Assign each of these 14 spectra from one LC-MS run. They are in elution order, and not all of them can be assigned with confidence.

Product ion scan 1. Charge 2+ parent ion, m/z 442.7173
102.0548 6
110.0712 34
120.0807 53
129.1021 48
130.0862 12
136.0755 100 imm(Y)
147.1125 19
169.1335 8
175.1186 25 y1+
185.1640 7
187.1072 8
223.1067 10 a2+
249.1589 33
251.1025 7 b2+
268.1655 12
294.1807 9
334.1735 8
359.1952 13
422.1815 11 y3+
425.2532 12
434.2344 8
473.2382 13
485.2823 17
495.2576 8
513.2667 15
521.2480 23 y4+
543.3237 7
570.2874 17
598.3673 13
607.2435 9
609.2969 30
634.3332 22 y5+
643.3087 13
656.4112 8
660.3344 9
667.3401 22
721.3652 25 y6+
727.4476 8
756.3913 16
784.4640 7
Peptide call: YSIVC[+57.0215]SR (high, 99%)
Modifications: carbamidomethylation on C5
Monoisotopic mass: 883.4222 Da
Mass error: -2.4 ppm
Bonds covered: 5 of 6
Precursor neutral mass: 883.420 Da
Probably co-isolated: KTDPAFPPNPDK (3+, m/z 442.89): y1+ 147.1125, y4+ 473.2382, b5+ 513.2667, y5+ 570.2874, b6+ 660.3344, y6+ 667.3401

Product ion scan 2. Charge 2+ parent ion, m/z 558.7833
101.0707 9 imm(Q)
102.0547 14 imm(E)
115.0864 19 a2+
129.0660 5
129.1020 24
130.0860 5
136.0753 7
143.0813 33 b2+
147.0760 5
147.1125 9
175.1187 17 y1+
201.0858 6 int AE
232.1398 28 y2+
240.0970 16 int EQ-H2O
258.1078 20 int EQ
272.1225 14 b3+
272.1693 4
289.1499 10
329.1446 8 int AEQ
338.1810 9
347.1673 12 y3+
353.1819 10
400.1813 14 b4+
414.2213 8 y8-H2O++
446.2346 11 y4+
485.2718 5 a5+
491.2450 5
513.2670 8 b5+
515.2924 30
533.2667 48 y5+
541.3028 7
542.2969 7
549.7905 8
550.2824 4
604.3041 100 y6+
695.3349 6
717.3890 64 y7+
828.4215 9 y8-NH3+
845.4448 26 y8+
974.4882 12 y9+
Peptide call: AAEQLASVDGR (high, 99%)
Modifications: none
Monoisotopic mass: 1115.5571 Da
Mass error: -4.5 ppm
Bonds covered: 9 of 10
Precursor neutral mass: 1115.552 Da

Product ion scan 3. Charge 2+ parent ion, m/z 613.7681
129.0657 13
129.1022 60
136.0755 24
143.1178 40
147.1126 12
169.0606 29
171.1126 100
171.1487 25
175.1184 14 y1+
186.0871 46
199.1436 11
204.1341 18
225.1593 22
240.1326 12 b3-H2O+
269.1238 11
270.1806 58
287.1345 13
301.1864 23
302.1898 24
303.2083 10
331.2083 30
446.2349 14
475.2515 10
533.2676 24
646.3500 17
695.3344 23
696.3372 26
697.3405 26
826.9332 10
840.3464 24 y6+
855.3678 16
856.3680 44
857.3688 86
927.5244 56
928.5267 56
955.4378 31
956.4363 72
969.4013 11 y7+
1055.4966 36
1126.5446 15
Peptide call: GSLEQM[+15.9949]MMQR (low, 40%); alternatively GSLEQMM[+15.9949]MQR (very low, 30%); alternatively GSLEQMMM[+15.9949]QR (very low, 20%)
The site of the modification is ambiguous.
Precursor neutral mass: 1225.522 Da
Probably co-isolated: VAVVC[+57.0215]GYGDVGK (2+, m/z 612.31): y1+ 147.1126, b2+ 171.1126, y2+ 204.1341, b3+ 270.1806, y5+ 475.2515, y7+ 695.3344, y8+ 855.3678

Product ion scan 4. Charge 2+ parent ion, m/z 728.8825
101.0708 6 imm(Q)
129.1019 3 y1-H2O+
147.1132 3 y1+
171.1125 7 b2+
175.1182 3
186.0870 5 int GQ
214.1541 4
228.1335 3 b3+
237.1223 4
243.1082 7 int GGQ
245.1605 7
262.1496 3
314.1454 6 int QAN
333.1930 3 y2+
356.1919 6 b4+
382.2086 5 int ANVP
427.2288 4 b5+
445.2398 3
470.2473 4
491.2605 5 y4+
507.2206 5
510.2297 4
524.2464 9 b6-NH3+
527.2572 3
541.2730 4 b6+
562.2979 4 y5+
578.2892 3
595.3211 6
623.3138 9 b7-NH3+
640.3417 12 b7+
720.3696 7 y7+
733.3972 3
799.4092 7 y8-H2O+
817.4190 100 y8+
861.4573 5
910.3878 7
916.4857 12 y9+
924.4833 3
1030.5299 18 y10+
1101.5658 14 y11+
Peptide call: LGGQANVPGTAGTWK (high, 99%)
Modifications: none
Monoisotopic mass: 1455.7470 Da
Mass error: +2.3 ppm
Bonds covered: 11 of 14
Precursor neutral mass: 1455.750 Da

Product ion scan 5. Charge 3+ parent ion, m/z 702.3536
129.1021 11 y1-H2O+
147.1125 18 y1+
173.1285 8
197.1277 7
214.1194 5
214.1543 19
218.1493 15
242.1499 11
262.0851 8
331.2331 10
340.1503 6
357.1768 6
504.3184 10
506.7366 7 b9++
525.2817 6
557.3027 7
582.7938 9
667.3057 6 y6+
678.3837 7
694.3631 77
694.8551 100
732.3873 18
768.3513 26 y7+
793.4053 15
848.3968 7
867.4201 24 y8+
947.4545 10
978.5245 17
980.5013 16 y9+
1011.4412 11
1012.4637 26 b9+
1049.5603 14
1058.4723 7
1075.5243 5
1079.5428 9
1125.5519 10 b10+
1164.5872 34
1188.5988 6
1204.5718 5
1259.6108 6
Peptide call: IERDPSNAEILVTENGGYK (fairly high, 90%)
Modifications: none
Monoisotopic mass: 2104.0437 Da
Mass error: -2.2 ppm
Bonds covered: 6 of 18
Precursor neutral mass: 2104.039 Da

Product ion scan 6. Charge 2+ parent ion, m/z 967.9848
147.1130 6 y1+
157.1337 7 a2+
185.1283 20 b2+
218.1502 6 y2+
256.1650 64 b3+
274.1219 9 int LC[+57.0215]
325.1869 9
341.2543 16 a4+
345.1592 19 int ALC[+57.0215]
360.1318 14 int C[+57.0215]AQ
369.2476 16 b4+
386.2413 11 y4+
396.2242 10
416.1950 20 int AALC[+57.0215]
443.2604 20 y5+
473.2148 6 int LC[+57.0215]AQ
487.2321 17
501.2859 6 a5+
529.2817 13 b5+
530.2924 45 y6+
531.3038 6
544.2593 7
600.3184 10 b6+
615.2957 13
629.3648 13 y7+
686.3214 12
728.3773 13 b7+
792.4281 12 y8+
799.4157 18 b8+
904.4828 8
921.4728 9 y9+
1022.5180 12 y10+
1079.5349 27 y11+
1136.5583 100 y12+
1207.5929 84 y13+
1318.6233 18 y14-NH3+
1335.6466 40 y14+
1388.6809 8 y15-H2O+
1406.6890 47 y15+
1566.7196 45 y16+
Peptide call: LAALC[+57.0215]AQAGGTEYVSGPAAK (high, 99%)
Modifications: carbamidomethylation on C5
Monoisotopic mass: 1933.9568 Da
Mass error: -0.9 ppm
Bonds covered: 17 of 19
Precursor neutral mass: 1933.955 Da

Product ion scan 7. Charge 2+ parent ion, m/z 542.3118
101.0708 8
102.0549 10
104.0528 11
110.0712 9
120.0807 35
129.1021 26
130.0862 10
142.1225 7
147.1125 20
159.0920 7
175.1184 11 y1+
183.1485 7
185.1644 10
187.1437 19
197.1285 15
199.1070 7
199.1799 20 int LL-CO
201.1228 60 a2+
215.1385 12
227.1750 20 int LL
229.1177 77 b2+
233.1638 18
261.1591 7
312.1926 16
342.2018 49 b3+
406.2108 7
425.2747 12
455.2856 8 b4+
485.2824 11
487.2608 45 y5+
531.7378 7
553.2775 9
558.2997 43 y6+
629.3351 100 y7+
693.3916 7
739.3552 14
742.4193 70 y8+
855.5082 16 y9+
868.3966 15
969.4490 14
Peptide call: DLLLAAPAGSR (high, 99%)
Modifications: none
Monoisotopic mass: 1082.6084 Da
Mass error: +0.6 ppm
Bonds covered: 6 of 10
Precursor neutral mass: 1082.609 Da

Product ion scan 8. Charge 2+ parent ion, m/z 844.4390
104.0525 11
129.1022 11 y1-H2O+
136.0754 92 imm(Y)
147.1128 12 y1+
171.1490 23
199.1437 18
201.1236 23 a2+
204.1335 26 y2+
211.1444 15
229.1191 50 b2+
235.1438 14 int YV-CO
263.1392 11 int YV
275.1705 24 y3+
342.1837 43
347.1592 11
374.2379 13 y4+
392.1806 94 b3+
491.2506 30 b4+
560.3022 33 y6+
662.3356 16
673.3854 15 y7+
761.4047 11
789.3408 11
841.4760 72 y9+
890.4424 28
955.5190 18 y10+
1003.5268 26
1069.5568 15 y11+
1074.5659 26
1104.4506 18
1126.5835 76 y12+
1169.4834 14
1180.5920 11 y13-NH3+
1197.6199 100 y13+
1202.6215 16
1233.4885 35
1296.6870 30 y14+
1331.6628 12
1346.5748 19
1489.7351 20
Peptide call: DLYVAGNNPALGEVAGK (high, 99%)
Modifications: none
Monoisotopic mass: 1686.8577 Da
Mass error: +3.4 ppm
Bonds covered: 13 of 16
Precursor neutral mass: 1686.863 Da
Probably co-isolated: VVSAEQAIEVSEADLK (2+, m/z 844.44): b2+ 199.1437, y6+ 662.3356, y7+ 761.4047, y8+ 890.4424, y9+ 1003.5268, y10+ 1074.5659, y11+ 1202.6215, y12+ 1331.6628, y14+ 1489.7351

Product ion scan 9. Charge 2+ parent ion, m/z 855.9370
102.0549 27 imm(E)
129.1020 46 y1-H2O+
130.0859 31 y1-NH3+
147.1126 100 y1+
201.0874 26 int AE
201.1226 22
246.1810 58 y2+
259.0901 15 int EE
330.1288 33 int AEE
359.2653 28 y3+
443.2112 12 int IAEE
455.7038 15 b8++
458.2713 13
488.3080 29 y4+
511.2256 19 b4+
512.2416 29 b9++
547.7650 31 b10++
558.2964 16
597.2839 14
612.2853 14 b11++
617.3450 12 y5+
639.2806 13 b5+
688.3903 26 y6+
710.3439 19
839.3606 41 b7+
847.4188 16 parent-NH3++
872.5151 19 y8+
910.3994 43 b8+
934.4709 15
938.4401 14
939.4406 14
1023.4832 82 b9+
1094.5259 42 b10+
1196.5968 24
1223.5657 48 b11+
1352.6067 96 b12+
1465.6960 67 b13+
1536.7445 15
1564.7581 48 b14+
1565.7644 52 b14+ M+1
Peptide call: [-17.0265]-QRNEQAEAIAEELVK (high, 99%)
Modifications: cyclisation to pyroglutamate on the N-terminus
Monoisotopic mass: 1709.8584 Da
Mass error: +0.6 ppm
Bonds covered: 10 of 14
Precursor neutral mass: 1709.859 Da

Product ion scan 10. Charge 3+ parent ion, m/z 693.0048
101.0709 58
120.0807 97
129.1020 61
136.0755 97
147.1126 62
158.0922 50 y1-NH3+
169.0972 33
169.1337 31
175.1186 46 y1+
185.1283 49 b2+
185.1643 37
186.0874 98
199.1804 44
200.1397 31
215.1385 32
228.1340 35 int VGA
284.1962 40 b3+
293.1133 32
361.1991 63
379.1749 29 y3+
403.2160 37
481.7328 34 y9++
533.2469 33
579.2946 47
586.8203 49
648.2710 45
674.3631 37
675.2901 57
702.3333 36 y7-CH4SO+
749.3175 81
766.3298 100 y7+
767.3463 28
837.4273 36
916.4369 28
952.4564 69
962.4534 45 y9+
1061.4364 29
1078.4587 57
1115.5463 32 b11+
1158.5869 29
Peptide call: IAVISNDSSIDPVGAC[+57.0215]VGM[+15.9949]R (fairly high, 90%)
Modifications: carbamidomethylation on C16 and oxidation on M19
Monoisotopic mass: 2075.9980 Da
Mass error: -2.6 ppm
Bonds covered: 6 of 19
Precursor neutral mass: 2075.993 Da

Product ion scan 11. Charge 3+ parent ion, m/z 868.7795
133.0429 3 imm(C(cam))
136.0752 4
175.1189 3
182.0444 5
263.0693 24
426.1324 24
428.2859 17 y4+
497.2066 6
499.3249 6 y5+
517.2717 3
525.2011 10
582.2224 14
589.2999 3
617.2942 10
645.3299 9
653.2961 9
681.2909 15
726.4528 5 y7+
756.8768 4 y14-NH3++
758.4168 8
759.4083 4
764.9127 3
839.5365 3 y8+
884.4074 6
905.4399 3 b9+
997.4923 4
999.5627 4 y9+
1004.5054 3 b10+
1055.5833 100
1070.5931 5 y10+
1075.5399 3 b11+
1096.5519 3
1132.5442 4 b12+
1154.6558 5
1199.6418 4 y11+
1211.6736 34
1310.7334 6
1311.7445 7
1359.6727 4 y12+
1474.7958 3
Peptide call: EAFDKSVGAVAGLC[+57.0215]EAC[+57.0215]INIAPALK (high, 99%)
Modifications: carbamidomethylation on C14 and carbamidomethylation on C17
Monoisotopic mass: 2603.3087 Da
Mass error: +3.0 ppm
Bonds covered: 12 of 24
Precursor neutral mass: 2603.317 Da
Probably co-isolated: DM[+15.9949]YVGVPTVIGAGGVER (2+, m/z 868.44): y1+ 175.1189, b2+ 263.0693, b3+ 426.1324, y5+ 517.2717, b4+ 525.2011, b5+ 582.2224, y7+ 645.3299, b6+ 681.2909, y8+ 758.4168, y11+ 1055.5833, y12+ 1154.6558, y13+ 1211.6736, y14+ 1310.7334

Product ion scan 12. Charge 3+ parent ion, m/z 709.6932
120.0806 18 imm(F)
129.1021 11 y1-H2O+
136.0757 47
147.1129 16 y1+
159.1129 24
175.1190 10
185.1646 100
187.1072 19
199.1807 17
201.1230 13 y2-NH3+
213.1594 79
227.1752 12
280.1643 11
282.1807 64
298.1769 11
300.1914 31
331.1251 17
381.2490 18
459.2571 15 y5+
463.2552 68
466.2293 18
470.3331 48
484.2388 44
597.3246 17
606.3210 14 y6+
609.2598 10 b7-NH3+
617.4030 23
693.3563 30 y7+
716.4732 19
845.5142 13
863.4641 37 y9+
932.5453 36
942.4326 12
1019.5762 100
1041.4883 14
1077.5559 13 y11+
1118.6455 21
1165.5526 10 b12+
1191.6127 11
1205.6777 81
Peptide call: GNTGPQAPDVIDVGLSFGPSAK (fairly high, 90%)
Modifications: none
Monoisotopic mass: 2126.0644 Da
Mass error: -3.1 ppm
Bonds covered: 7 of 21
Precursor neutral mass: 2126.058 Da
Probably co-isolated: VLSVSSEVFPLIK (2+, m/z 709.42): b2+ 213.1594, b3+ 300.1914, y4+ 470.3331, y5+ 617.4030, y6+ 716.4732, y7+ 845.5142, y8+ 932.5453, y9+ 1019.5762, y10+ 1118.6455, y11+ 1205.6777

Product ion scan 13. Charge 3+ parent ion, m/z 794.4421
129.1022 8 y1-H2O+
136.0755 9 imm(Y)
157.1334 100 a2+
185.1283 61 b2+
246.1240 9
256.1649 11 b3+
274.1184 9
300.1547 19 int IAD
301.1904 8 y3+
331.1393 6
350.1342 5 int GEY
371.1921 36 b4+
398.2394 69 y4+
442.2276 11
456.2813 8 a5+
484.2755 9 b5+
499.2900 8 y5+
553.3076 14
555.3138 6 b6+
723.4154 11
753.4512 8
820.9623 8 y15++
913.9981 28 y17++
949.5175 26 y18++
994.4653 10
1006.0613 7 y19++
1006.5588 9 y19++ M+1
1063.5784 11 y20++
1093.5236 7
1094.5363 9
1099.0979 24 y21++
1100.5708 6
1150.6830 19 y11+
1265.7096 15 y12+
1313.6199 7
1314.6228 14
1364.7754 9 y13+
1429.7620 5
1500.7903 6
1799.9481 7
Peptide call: AIADLAGEYLVDPVKVEVTPPGK (fairly high, 90%)
Modifications: none
Monoisotopic mass: 2380.2890 Da
Mass error: +6.5 ppm
Bonds covered: 12 of 22
Precursor neutral mass: 2380.304 Da

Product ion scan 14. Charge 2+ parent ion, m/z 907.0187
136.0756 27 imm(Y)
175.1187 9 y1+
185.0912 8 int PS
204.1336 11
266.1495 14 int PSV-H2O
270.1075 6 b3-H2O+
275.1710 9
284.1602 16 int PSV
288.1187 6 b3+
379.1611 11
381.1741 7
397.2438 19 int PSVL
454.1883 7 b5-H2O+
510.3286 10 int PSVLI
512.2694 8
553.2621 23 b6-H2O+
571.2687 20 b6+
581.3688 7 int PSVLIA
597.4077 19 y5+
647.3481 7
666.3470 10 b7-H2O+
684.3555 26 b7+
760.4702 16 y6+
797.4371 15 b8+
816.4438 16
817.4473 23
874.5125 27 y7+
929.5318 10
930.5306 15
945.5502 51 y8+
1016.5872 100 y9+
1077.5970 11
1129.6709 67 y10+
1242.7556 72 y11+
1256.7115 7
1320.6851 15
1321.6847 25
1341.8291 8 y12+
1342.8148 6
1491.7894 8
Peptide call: ATDPSVLIAANYPVLLR (high, 99%)
Modifications: none
Monoisotopic mass: 1812.0145 Da
Mass error: +4.6 ppm
Bonds covered: 10 of 16
Precursor neutral mass: 1812.023 Da

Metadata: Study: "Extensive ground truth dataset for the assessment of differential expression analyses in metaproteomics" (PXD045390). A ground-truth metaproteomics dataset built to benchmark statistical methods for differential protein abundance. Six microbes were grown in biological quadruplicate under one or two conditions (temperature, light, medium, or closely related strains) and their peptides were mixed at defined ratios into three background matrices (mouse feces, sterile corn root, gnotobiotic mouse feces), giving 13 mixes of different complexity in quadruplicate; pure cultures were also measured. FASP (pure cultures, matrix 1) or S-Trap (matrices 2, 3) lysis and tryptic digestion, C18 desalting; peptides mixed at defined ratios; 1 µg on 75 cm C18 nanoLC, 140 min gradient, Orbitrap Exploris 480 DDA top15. Proteolytic enzyme: trypsin. The instrument in this experiment was Orbitrap Exploris 480; ions were fragmented by HCD.